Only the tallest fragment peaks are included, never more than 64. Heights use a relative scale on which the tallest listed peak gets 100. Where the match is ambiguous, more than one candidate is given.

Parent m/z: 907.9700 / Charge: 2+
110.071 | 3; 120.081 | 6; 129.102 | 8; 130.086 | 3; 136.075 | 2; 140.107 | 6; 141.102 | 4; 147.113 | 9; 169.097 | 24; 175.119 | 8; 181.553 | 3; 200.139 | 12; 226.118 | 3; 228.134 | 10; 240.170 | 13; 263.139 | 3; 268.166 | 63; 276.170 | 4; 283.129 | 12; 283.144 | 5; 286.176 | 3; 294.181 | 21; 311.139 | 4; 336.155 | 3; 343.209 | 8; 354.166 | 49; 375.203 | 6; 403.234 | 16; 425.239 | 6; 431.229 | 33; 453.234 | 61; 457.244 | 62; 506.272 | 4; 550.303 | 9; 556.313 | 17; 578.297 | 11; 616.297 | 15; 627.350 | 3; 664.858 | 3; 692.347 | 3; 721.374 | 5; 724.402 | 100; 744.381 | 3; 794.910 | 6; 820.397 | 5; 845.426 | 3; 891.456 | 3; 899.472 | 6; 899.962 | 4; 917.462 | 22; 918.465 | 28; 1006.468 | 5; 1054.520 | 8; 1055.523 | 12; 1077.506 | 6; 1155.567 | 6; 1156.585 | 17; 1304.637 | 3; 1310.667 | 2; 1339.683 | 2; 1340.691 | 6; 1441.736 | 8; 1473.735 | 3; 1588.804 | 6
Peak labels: 175.119 y1 +R; 343.209 y3 +PA; 506.272 y4 +Y; 692.347 y5 +W; 917.462 y7 +PQ; 1054.520 y8 +H; 1155.567 y9 +T; 1339.683 y10 +K[+56.0262]; 228.134 b2 +NL; 375.203 b3 +F; 200.139 a2; 110.071 imm H; 120.081 imm F; 136.075 imm Y
Possible peptides:
1. NLFTK[+56.0262]THPQWYPAR: likely

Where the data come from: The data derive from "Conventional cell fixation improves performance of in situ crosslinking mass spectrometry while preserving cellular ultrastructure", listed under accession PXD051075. Species listed for the study: Escherichia coli and Homo sapiens. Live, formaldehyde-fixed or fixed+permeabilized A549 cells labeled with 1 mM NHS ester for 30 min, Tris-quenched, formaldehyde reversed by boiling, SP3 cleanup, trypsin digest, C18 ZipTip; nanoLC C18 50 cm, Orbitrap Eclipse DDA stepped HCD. Conditions of this sample: strain: A549; material: cells; treatment: 4% formaldehyde fixation; dose: 1 mM labeling reagent; time: 30 min labeling; medium: Ham's F-12K with 10% FBS. The proteins were cleaved with trypsin. Precursors were fragmented using HCD; instrument: Orbitrap Eclipse.